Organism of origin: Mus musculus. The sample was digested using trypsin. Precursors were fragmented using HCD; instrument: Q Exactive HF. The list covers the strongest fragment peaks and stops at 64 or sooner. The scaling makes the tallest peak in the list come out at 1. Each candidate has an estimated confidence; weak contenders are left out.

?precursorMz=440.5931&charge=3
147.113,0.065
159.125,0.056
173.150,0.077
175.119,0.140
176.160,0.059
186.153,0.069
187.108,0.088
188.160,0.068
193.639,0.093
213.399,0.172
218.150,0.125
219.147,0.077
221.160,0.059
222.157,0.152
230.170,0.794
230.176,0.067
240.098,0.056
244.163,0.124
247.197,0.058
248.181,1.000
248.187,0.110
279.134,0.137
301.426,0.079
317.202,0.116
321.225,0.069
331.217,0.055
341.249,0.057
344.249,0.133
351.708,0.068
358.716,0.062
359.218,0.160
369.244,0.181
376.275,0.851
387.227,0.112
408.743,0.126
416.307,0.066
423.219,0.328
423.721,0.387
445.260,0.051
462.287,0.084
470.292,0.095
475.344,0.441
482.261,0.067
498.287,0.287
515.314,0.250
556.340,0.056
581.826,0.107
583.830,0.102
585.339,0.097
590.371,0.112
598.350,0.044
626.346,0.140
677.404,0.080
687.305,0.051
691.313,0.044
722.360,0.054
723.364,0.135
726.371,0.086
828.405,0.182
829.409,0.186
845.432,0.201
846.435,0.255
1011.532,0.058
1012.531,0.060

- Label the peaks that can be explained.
  y1	376.275
whole tag	230.170
y2	475.344
b5^2	423.219
b2-NH3	498.287
b2	515.314
b5	845.432
b5-NH3 iso1	829.409
b5-NH3	828.405
b3-NH3	626.346
y3	590.371
b1^2	193.639
y4	677.404

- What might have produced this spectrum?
  * (+229.16)-REQSDVK(+229.16) (0.99)

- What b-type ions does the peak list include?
  b1, b2 and b5.